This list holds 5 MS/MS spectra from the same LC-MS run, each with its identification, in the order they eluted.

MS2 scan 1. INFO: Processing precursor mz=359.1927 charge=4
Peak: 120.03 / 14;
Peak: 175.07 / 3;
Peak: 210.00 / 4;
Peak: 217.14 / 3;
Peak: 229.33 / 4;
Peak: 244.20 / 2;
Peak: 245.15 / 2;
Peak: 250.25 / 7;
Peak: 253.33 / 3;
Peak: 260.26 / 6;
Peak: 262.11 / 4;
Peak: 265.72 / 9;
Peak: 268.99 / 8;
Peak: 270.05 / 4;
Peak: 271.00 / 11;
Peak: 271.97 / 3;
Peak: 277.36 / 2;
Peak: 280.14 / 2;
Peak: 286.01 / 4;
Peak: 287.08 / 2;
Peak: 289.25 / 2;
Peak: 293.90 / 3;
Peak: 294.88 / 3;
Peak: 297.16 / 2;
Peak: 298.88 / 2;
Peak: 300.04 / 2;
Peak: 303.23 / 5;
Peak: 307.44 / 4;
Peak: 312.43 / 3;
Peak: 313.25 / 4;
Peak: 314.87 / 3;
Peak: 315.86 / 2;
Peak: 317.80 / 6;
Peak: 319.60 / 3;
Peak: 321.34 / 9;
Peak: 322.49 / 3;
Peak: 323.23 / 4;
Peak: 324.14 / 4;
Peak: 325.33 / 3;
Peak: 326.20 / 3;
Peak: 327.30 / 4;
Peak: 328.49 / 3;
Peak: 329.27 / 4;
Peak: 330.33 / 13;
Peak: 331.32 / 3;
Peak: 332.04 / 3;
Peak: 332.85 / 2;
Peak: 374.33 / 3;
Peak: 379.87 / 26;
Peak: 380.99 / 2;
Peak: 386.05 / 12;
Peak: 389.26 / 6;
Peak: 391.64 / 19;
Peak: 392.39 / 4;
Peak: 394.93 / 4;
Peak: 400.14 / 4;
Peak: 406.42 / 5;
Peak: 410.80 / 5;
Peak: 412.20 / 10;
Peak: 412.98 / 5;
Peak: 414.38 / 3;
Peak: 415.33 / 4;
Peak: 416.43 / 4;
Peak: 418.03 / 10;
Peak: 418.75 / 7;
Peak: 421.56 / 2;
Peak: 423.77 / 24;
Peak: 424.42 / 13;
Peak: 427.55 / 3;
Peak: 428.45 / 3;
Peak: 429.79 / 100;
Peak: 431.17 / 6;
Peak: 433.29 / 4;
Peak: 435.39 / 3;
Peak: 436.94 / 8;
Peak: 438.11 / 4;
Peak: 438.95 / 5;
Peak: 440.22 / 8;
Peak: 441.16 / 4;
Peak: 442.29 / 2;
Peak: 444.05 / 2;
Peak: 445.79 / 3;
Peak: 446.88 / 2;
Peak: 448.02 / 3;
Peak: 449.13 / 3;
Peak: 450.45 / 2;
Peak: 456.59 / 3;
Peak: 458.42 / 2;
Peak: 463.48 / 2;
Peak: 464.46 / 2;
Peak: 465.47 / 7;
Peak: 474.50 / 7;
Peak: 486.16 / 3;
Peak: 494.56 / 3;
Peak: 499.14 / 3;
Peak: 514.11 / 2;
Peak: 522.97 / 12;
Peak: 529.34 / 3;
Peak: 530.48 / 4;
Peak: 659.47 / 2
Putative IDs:
1. FNKDGNVEVQKR | 99%
Mass error: -0.4 ppm
Explained intensity: 29%
Assignments: y11+++ (429.79); y10+++ (391.64); immonium F (120.03); y9++ (522.97); y4++ (265.72); y7++ (436.94); y2 (303.23); b2 (262.11)

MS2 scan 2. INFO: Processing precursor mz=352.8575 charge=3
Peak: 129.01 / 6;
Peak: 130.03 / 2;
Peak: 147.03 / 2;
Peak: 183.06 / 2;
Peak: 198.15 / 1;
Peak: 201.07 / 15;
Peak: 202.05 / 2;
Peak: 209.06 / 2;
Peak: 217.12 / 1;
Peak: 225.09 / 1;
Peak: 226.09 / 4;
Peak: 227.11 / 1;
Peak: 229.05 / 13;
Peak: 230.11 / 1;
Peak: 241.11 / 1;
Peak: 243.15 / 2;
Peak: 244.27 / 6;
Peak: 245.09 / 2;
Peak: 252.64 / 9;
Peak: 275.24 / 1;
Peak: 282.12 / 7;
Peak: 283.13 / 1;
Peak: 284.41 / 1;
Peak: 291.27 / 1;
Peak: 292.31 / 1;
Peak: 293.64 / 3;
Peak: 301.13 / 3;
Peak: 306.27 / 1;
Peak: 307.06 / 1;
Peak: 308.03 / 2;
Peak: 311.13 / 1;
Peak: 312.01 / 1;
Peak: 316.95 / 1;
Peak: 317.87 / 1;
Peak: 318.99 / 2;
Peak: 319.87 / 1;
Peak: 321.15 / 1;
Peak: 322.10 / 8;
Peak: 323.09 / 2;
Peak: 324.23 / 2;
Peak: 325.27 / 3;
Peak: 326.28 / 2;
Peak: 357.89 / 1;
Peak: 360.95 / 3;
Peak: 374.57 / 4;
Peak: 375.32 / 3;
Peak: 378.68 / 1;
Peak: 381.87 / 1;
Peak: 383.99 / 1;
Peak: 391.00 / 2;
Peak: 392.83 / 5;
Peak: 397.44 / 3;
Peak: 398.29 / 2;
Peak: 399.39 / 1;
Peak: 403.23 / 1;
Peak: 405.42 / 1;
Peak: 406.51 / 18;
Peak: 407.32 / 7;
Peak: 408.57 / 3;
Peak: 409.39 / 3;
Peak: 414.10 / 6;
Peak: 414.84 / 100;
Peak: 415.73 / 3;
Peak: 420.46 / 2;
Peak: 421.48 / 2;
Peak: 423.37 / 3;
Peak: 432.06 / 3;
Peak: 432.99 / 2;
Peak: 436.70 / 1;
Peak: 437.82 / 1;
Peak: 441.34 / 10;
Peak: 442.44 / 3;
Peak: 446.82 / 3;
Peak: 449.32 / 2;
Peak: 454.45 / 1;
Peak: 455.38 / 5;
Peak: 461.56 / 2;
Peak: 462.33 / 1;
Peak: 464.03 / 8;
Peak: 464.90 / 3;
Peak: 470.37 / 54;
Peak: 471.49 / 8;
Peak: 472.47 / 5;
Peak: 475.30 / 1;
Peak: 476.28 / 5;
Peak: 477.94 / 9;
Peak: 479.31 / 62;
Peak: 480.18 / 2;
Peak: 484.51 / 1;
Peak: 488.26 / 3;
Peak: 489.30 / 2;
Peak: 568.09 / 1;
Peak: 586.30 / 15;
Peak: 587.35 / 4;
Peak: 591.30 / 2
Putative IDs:
1. VENKPQWR | 99%
Mass error: -0.5 ppm
Explained intensity: 51%
Assignments: y6++ (414.84); y7++ (479.31); y7-H2O++ (470.37); a2 (201.07); y4 (586.30); b2 (229.05); y4 isotope (587.35)

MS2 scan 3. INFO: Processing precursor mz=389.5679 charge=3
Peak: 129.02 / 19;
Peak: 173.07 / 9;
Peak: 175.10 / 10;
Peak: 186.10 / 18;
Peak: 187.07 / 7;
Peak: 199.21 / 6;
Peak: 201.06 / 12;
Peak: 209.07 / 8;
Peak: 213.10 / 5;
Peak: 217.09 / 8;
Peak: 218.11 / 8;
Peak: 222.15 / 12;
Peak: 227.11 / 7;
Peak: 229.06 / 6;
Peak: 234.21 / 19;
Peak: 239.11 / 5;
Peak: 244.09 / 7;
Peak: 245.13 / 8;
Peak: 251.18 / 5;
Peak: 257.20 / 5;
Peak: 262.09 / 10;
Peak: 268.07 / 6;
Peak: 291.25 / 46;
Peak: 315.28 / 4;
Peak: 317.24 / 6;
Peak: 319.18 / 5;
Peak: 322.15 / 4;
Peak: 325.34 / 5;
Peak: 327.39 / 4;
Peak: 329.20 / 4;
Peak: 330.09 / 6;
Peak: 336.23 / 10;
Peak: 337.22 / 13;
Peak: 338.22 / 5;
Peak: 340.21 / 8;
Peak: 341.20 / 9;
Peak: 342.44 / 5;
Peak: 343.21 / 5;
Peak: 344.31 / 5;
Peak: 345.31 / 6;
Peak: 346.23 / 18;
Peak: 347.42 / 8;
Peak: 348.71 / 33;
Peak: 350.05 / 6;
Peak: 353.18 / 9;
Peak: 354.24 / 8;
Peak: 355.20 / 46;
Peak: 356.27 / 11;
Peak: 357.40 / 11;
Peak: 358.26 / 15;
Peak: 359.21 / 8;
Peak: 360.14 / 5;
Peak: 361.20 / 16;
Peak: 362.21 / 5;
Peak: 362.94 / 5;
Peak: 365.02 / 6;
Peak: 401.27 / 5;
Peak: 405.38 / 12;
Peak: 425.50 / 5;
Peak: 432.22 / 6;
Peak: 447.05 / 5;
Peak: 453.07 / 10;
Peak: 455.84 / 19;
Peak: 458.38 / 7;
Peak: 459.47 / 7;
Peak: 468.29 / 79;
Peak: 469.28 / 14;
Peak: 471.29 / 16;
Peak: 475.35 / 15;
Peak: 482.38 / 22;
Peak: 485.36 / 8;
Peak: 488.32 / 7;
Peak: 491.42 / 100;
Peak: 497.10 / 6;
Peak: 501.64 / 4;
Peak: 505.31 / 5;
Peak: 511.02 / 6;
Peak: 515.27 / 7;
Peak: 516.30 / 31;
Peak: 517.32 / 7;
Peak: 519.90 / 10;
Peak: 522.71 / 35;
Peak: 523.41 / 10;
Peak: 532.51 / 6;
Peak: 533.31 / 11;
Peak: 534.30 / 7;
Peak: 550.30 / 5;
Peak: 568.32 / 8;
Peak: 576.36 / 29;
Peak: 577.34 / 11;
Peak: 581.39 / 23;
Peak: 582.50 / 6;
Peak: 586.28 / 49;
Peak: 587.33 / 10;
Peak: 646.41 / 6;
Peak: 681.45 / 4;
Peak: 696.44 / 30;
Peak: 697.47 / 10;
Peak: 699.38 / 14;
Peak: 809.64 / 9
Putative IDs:
1. GKATIDILHAK | 99%
Mass error: -0.0 ppm
Explained intensity: 49%
Assignments: y9++ (491.42); y4 (468.29); b6 (586.28); y5++ (291.25); y3 (355.20); y6++ (348.71); y6 (696.44); y5 (581.39); b3++ or y1-H2O (129.02); y8++ (455.84); b2 (186.10); b5 (471.29); b9++ (475.35); b4 (358.26); y4 isotope (469.28); b7 (699.38); y3-H2O (337.22); y7++ (405.38); y3 isotope (356.27); b6 isotope (587.33); y6 isotope (697.47); y2 (218.11); b6-H2O (568.32); y5 isotope (582.50); b3-H2O (239.11); b3 (257.20)

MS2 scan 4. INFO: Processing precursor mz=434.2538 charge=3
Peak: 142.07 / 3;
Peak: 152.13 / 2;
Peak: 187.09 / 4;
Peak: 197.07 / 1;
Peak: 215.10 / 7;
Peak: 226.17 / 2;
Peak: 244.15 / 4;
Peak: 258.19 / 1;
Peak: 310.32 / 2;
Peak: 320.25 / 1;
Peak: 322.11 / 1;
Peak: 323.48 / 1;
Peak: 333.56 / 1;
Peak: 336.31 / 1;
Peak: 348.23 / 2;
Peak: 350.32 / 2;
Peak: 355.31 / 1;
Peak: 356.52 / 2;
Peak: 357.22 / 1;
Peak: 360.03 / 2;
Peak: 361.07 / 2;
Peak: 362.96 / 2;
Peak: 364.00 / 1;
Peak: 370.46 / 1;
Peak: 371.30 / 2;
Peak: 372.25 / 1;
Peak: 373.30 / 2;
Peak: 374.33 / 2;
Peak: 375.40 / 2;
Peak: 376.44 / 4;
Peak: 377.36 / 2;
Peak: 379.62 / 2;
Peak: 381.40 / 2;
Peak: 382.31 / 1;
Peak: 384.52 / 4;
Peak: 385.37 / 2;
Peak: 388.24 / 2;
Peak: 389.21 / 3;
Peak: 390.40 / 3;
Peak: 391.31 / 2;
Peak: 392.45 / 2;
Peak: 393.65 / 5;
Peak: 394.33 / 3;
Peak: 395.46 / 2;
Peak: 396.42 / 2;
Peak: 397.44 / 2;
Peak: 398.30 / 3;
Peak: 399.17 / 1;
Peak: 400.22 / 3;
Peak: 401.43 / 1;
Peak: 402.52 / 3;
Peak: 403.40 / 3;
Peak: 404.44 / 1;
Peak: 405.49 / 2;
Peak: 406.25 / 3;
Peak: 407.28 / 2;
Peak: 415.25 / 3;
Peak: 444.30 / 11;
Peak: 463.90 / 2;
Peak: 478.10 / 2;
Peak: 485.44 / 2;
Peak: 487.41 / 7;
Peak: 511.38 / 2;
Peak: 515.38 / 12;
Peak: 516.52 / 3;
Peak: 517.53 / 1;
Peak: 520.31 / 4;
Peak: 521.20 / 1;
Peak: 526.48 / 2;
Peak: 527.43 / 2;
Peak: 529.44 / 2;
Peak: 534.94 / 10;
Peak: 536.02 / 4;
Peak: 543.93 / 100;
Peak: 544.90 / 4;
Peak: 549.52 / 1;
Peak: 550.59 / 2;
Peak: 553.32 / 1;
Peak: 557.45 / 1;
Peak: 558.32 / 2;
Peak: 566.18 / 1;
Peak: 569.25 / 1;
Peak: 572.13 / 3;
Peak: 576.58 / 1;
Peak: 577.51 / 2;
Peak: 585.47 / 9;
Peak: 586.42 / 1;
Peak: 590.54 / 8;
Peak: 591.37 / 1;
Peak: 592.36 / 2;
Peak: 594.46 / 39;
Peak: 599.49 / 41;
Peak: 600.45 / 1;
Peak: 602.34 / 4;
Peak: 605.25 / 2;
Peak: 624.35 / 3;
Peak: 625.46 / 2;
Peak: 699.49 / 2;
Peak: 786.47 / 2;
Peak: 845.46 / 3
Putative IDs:
1. LTLKNESASLPK | 99%
Mass error: -0.2 ppm
Explained intensity: 50%
Assignments: y10++ (543.93); y11++ (594.46); y5 (515.38); y4 (444.30); y10-H2O++ (534.94); y11-H2O++ (585.47); b2 (215.10); y9++ (487.41); y2 (244.15); a2 (187.09); y6 (602.34); y5 isotope (516.52); y8 (845.46); b6++ (350.32); b6 (699.49)

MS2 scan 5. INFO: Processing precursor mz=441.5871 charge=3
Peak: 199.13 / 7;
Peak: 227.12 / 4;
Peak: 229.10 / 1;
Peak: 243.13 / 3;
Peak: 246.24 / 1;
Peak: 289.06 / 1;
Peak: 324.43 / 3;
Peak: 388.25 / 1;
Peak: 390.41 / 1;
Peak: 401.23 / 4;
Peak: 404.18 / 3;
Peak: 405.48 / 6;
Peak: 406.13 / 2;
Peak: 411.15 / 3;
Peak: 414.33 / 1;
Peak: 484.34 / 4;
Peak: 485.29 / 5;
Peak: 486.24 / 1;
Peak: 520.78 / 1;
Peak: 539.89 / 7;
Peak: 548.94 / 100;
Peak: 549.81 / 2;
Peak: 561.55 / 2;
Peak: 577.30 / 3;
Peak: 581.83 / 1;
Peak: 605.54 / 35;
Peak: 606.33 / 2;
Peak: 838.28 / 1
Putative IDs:
1. LLERYPQLYK | 99%
Mass error: +0.0 ppm
Explained intensity: 75%
Assignments: y8++ (548.94); y9++ (605.54); y8-H2O++ (539.89); a2 (199.13); b2 (227.12); y9+++ (404.18)

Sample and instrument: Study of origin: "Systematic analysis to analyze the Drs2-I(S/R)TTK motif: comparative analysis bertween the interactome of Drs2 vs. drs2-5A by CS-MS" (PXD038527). Taxon: Saccharomyces cerevisiae. The study examines which proteins bind the ISTTK motif in the N-terminal tail of the yeast flippase Drs2. GFP pull-downs after in vivo DSSO crosslinking compare the interactome of Drs2-GFP with that of the drs2-5A-GFP mutant (ISTTK replaced by AAAAA). The sample: material: cells; treatment: DSSO crosslinking 2.5 mM; extract: GFP-Trap pull-down. The protease used was trypsin. Which instrument and fragmentation? LTQ Orbitrap Velos and CID. Fragment masses are of low resolution, good to about 0.5 m/z.